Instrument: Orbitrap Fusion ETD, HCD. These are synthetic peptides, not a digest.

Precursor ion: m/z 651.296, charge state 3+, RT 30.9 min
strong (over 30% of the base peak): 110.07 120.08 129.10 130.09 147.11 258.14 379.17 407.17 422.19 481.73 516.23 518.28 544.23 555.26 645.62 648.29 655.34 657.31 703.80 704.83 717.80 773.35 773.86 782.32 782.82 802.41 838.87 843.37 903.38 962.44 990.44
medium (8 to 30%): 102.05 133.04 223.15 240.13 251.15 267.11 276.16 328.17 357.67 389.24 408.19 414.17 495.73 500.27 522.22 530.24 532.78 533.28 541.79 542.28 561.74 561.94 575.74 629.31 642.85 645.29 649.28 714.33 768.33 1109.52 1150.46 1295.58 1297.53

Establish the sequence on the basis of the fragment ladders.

Precursor record: m/z 651.296 | charge 3+ | neutral mass 1950.866 Da.

Starting from water plus a proton (19.018), the y series reads from the C-terminus:
y1 147.11: +128.09 = K
y2 276.16: +129.05 = E
y3 389.24: +113.08 = L/I
y4 518.28: +129.04 = E
y5 655.34: +137.06 = H
y6 802.41: +147.07 = F
y7 962.44: +160.03 = C(+57.02)
y8 1109.52: +147.08 = F
y? 1295.58: +186.06 = maybe W, or A + D, or E + G; order not shown
What is left from the last y ion to MH+: 656.29 = unidentified residues

The b series is read from the N-terminus and starts from a proton (1.007):
b? 407.17: +406.16 = unidentified residues
b? 544.23: +137.06 = H
b? 657.31: +113.08 = L/I
b? 714.33: +57.02 = G
b? 843.37: +129.04 = E
b? 990.44: +147.07 = F
b? 1297.53: +307.09 = maybe C(+57.02) + F; order not shown

Reading, N- to C-terminus: [406.16 Da]HLGEFC[Carbamidomethyl]FHELEK (unresolved stretches are given as masses). Any L could be I.

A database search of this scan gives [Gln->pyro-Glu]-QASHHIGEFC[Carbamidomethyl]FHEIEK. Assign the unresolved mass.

The gap of 406.16 is [Gln->pyro-Glu]-QASH, calculated 406.160.
The peptide's calculated mass is 1950.868 Da.

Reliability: 0.99
Assigned peaks: [(147.11, "y1 +K"), (276.16, "y2 +E"), (389.24, "y3 +I"), (518.28, "y4 +E"), (655.34, "y5 +H"), (328.17, "y5++"), (802.41, "y6 +F"), (962.44, "y7 +C[Carbamidomethyl]"), (481.73, "y7++"), (1109.52, "y8 +F"), (555.26, "y8++"), (1295.58, "y10 +GE"), (648.29, "y10++"), (704.83, "y11++ +I"), (773.35, "y12++ +H"), (407.17, "b4"), (544.23, "b5 +H"), (657.31, "b6 +I"), (714.33, "b7 +G"), (357.67, "b7++"), (843.37, "b8 +E"), (422.19, "b8++"), (990.44, "b9 +F"), (495.73, "b9++"), (575.74, "b10++ +C[Carbamidomethyl]"), (1297.53, "b11 +F"), (649.28, "b11++"), (717.80, "b12++ +H"), (782.32, "b13++ +E"), (838.87, "b14++ +I"), (903.38, "b15++ +E"), (129.10, "y1-H2O"), (130.09, "y1-NH3"), (258.14, "y2-H2O"), (500.27, "y4-H2O"), (379.17, "a4"), (516.23, "a5"), (629.31, "a6"), (645.29, "prec-H2O+++"), (645.62, "prec-NH3+++"), (223.15, "int HI-CO"), (251.15, "int HI"), (267.11, "int HE"), (414.17, "int FHE"), (102.05, "immonium E"), (110.07, "immonium H"), (120.08, "immonium F"), (133.04, "immonium C(cam)"), (773.86, "y12++ iso1"), (782.82, "b13++ iso1")]